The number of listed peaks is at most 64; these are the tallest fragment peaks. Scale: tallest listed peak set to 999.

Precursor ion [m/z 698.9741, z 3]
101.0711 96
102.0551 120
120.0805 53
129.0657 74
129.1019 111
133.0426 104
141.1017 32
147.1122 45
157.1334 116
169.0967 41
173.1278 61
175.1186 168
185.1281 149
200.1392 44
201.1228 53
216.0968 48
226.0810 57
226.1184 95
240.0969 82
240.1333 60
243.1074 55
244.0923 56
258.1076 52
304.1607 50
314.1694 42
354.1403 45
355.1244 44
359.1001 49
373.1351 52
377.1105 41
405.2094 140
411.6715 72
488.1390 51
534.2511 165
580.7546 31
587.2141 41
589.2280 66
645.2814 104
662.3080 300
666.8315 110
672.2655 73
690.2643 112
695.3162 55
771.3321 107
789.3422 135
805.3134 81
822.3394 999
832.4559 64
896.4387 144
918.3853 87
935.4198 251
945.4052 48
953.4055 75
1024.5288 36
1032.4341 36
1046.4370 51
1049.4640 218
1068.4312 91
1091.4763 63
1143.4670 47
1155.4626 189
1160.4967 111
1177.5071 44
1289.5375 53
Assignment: LAEC(+57.02)DTVEQNIC(+57.02)QETER, 0.99
Chemical formula: C82H135N25O35S2
Theoretical neutral mass: 2093.8994 Da
Share of listed intensity explained: 69%
Backbone bonds with an ion: 13 of 16
Protein's organism: Homo sapiens
Order taken from the database: L1-A2, C4-D5, T6-V7
Peak annotations: 101.0711 [immonium Q], 102.0551 [immonium E], 133.0426 [immonium C(cam)], 157.1334 [a2], 173.1278 [int(TV-CO)], 175.1186 [y1], 185.1281 [b2], 201.1228 [int(TV)], 240.0969 [int(EQ-H2O)], 243.1074 [int(QN)], 258.1076 [int(EQ)], 304.1607 [y2], 314.1694 [b3], 359.1001 [int(C(+57.02)DT-H2O)], 377.1105 [int(C(+57.02)DT)], 405.2094 [y3], 411.6715 [y6²⁺], 534.2511 [y4], 580.7546 [y9-NH3²⁺], 589.2280 [b5], 645.2814 [y5-NH3], 662.3080 [y5], 672.2655 [b6-H2O], 771.3321 [b7-H2O], 789.3422 [b7], 805.3134 [y6-NH3], 822.3394 [y6], 918.3853 [b8], 935.4198 [y7], 1032.4341 [y8-NH3], 1046.4370 [b9], 1049.4640 [y8], 1143.4670 [b10-NH3], 1160.4967 [b10], 1289.5375 [y10-NH3]

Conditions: The sample analysed here came from Homo sapiens. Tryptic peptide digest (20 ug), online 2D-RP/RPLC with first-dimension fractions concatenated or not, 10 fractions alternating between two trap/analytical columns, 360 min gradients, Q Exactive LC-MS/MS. Sample details: fraction: 04. For these spectra the fragmentation method was HCD.